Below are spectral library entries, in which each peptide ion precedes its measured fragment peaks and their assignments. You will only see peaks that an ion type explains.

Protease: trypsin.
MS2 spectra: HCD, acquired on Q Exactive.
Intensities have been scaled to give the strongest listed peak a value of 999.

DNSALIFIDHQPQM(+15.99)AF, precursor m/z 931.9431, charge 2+
120.081 | 223 (immonium F)
219.080 | 254 (internal M(+15.99)A)
226.118 | 167 (internal QP)
230.078 | 518 (b2)
299.097 | 809 (b3-H2O)
317.111 | 249 (b3)
370.134 | 999 (b4-H2O)
371.123 | 260 (b4-NH3)
373.155 | 179 (internal PQM(+15.99))
384.158 | 200 (y3)
388.147 | 705 (b4)
444.193 | 155 (internal PQM(+15.99)A)
473.235 | 170 (a5)
483.217 | 276 (b5-H2O)
484.205 | 364 (b5-NH3)
501.231 | 501 (b5)
513.244 | 209 (internal FIDH)
545.271 | 211 (y5-CH4SO)
609.271 | 536 (y5)
1126.544 | 198 (b10)
1249.558 | 304 (y10)
Conf.: 0.99

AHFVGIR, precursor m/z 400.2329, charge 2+
110.071 | 458 (immonium H)
120.081 | 100 (immonium F)
143.118 | 48 (internal GI-CO)
158.092 | 123 (y1-NH3)
171.112 | 92 (internal GI)
175.119 | 393 (y1)
181.108 | 279 (a2)
209.103 | 781 (b2)
257.139 | 57 (internal HF-CO)
270.182 | 48 (internal VGI)
271.176 | 46 (y2-NH3)
285.133 | 99 (internal HF)
304.165 | 74 (internal FVG)
328.197 | 103 (y3-NH3)
345.223 | 116 (y3)
356.171 | 138 (b3)
364.713 | 197 (y6 2+)
444.292 | 296 (y4)
591.360 | 999 (y5)
Conf.: 0.99

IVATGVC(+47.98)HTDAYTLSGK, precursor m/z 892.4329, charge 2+
110.071 | 59 (immonium H)
129.102 | 218 (y1-H2O)
130.086 | 106 (y1-NH3)
136.075 | 64 (immonium Y)
147.112 | 166 (y1)
185.165 | 306 (a2)
186.123 | 79 (y2-H2O)
204.134 | 483 (y2)
213.159 | 277 (b2)
273.155 | 73 (y3-H2O)
284.194 | 83 (b3)
291.165 | 999 (y3)
329.181 | 65 (internal VATG)
404.249 | 373 (y4)
487.284 | 55 (y5-H2O)
505.297 | 622 (y5)
541.333 | 59 (b6)
546.767 | 101 (y10 2+)
622.267 | 60 (y11 2+)
668.359 | 369 (y6)
700.303 | 66 (y13 2+)
739.396 | 279 (y7)
741.827 | 55 (y14-H2O 2+)
750.833 | 164 (y14 2+)
777.342 | 106 (y15-H2O 2+)
786.352 | 71 (y15 2+)
854.426 | 160 (y8)
955.471 | 279 (y9)
1045.457 | 57 (b10)
1092.535 | 148 (y10)
Conf.: 0.90